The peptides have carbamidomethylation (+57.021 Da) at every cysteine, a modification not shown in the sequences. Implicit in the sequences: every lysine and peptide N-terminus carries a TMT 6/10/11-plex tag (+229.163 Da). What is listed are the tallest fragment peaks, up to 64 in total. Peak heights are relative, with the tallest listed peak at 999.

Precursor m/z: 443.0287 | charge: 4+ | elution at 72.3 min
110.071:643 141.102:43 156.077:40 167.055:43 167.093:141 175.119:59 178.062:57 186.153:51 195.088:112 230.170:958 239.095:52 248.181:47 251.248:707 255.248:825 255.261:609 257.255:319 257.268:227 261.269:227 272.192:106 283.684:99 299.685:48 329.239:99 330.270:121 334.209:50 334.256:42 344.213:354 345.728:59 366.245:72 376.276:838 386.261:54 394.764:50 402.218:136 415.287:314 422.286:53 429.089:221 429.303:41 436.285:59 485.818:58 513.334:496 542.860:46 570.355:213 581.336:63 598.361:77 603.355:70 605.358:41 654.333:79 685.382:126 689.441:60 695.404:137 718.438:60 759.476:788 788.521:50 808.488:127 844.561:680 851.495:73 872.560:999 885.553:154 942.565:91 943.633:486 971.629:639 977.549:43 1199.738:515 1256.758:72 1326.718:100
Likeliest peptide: GDKLVIDGHK
Assignment confidence: near certain
Formula: C71[13C]12H140N17[15N]3O21
Theoretical neutral mass: 1768.0816 Da
Matched intensity: 53%
Backbone bonds with an ion: 8 of 9
Observed mass: 1768.086 Da
Peptide ends: one end was not made by the enzyme
Assignments: 110.071 Imm-H; 230.170 cleaved tag; 376.276 y(1); 402.218 b(2); 513.334 y(2); 542.860 b(6) 2+; 570.355 y(3); 685.382 y(4); 759.476 b(3); 844.561 a(4); 872.560 b(4); 943.633 a(5); 971.629 b(5); 1199.738 b(7); 1256.758 b(8)

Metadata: organism=Cyprinodon variegatus. Sample conditions: run type: fraction series; material: liver; sex: male; TMT mix: 5 ethinyl estradiol 100 ng/L pools and 5 solvent control (DMSO) pools; time: 7 days exposure. Enzymatic digestion was performed using trypsin. What were the spectra measured on? LTQ Orbitrap Elite.